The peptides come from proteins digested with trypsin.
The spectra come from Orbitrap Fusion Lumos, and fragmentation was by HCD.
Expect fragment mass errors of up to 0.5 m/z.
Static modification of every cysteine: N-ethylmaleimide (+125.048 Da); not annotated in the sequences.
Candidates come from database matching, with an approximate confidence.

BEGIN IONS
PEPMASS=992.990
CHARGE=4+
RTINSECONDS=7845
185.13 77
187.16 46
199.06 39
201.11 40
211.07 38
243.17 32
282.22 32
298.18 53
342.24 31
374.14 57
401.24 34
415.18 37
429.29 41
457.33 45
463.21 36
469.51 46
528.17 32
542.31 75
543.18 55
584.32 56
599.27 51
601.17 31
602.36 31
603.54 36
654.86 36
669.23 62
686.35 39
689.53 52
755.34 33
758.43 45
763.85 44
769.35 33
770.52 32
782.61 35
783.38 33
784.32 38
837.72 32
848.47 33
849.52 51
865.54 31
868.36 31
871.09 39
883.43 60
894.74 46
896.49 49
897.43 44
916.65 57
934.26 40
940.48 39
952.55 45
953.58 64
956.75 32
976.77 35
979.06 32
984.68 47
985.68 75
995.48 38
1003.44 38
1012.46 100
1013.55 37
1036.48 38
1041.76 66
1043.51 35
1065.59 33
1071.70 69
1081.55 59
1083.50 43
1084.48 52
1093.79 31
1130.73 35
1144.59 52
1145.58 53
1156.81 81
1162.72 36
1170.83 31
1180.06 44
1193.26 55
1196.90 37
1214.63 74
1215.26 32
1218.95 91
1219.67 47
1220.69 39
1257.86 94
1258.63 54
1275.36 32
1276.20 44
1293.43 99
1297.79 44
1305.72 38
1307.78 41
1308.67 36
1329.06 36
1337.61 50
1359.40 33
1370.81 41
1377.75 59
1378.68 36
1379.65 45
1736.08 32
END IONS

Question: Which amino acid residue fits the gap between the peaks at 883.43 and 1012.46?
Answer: A gap of 129.03 fits glutamate (E), residue mass 129.04.

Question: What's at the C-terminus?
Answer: K = lysine.

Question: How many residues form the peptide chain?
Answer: Its length is 36 residues.

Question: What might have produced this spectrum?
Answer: VSLDPELEEALTSASDTELCDLAAILGM[Oxidation]HNLITNTK, 99%

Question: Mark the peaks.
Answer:
* 463.21 = y(4)
* 689.53 = y(6)
* 940.48 = y(8)
* 1144.59 = y(10)
* 1370.81 = y(12)
* 1041.76 = y(18)²⁺
* 1156.81 = y(20)²⁺
* 1293.43 = y(23)²⁺
* 187.16 = b(2)
* 415.18 = b(4)
* 883.43 = b(8)
* 1012.46 = b(9)
* 1083.50 = b(10)
* 1297.79 = b(12)
* 1257.86 = y(22)²⁺ or y(11)
* 1013.55 = b(9) 13C

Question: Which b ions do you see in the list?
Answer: b2, b4, b8, b9, b10 and b12.

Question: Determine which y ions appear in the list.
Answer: y4, y6, y8, y10, y12, y18, y20 and y23.